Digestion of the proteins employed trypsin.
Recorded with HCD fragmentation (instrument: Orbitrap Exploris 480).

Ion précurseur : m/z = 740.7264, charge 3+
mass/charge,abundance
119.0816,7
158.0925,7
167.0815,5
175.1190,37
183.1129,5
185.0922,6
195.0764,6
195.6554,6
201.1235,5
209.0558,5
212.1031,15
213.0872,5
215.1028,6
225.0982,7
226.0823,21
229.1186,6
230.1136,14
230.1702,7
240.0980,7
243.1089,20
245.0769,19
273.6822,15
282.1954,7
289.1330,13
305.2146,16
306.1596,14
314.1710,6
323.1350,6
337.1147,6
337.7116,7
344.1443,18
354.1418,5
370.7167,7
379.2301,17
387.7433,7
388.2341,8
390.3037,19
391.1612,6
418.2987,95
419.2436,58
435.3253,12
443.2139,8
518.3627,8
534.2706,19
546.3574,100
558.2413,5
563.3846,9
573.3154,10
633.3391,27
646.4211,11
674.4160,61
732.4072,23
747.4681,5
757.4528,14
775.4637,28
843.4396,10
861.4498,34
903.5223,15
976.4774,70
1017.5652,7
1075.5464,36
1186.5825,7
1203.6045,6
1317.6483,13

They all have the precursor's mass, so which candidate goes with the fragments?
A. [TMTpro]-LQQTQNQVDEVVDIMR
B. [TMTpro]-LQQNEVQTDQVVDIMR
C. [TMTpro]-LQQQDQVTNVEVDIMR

Answer: A

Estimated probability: 99%
Peak annotations: 175.1190: y1; 306.1596: y2; 419.2436: y3; 534.2706: y4; 633.3391: y5; 732.4072: y6; 861.4498: y7; 976.4774: y8; 1075.5464: y9; 1203.6045: y10; 1317.6483: y11; 418.2987: b1; 546.3574: b2; 674.4160: b3; 775.4637: b4; 903.5223: b5; 1017.5652: b6; 158.0925: y1-NH3; 289.1330: y2-NH3; 843.4396: y7-H2O; 1186.5825: y10-NH3; 757.4528: b4-H2O; 390.3037: a1; 518.3627: a2; 646.4211: a3; 747.4681: a4; 201.1235: internal EV-CO; 212.1031: internal QT-H2O; 215.1028: internal VD; 229.1186: internal EV; 230.1136: internal QT; 243.1089: internal QN; 245.0769: internal DE; 314.1710: internal VVD; 344.1443: internal VDE; 443.2139: internal VDEV; 305.2146: tag ion